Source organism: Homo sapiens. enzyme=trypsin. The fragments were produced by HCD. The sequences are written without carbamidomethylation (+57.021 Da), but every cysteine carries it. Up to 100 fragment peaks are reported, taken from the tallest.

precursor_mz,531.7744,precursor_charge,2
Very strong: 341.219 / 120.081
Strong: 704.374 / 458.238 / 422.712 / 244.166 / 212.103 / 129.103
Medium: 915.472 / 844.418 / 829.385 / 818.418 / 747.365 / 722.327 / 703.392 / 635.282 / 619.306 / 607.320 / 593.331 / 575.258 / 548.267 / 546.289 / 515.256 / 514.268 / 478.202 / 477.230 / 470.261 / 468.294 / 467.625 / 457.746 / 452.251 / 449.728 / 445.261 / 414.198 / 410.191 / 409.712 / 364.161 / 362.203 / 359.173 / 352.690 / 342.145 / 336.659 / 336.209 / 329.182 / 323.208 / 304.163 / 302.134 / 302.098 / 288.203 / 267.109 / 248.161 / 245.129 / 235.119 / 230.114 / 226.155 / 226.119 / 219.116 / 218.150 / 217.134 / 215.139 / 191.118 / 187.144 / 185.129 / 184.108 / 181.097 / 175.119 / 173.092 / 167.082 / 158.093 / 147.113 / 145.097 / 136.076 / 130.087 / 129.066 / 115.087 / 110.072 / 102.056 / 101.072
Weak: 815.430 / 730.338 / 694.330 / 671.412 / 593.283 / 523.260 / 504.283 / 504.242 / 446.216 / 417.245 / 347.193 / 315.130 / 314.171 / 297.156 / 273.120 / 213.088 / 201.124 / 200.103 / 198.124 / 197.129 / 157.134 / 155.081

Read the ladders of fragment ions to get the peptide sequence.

Neutral mass 1061.534 Da (precursor m/z 531.7744, 2+).

From the C-terminus, the y series, with water plus one proton (19.018) as its origin:
y1 147.113: +128.095 = K
y2 244.166: +97.053 = P
y3 341.219: +97.053 = P
y4 470.261: +129.042 = perhaps E
y5 607.320: +137.059 = H
y6 704.374: +97.054 = P
y7 818.418: +114.044 = N
y8 915.472: +97.054 = P
From the last y ion to the whole peptide (MH+): 147.07 = F

b series, read from the N-terminus, beginning at a proton (1.007):
b2 245.129: +244.122 = a gap that fits F + P, or L/I + M (order open)
b3 359.173: +114.044 = N
b5 593.283: +234.110 = a gap that fits A + Y, or F + S, or H + P (order open)
b6 722.327: +129.044 = perhaps E
Subtract the last b ion from the whole peptide (MH+, less water): 322.20 = unidentified residues

Partial sequence: FPNPH[gap 129.044]PPK.

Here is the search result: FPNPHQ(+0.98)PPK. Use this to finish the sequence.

129.044 Da is Q(+0.98), whose residues add up to 129.043.
Peptide mass: 1061.529 Da (calculated).

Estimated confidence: high, 99%
Peak assignments: 110.072 (immonium H); 120.081 (immonium F); 129.103 (y1-H2O); 130.087 (y1-NH3); 147.113 (y1); 184.108 (PN-CO internal); 212.103 (PN internal); 217.134 (a2); 226.155 (y2-H2O); 235.119 (PH internal); 244.166 (y2); 245.129 (b2); 267.109 (HQ(+0.98) internal); 304.163 (y5++); 323.208 (y3-H2O); 341.219 (y3); 342.145 (b3-NH3); 352.690 (y6++); 359.173 (b3); 364.161 (PHQ(+0.98) internal); 409.712 (y7++); 410.191 (b7++); 446.216 (PNPH internal); 449.728 (y8-NH3++); 452.251 (y4-H2O); 458.238 (y8++); 470.261 (y4); 478.202 (NPHQ(+0.98) internal); 523.260 (prec-NH3++); 575.258 (PNPHQ(+0.98) internal); 593.283 (b5); 607.320 (y5); 694.330 (a6); 704.374 (y6); 722.327 (b6); 818.418 (y7); 915.472 (y8)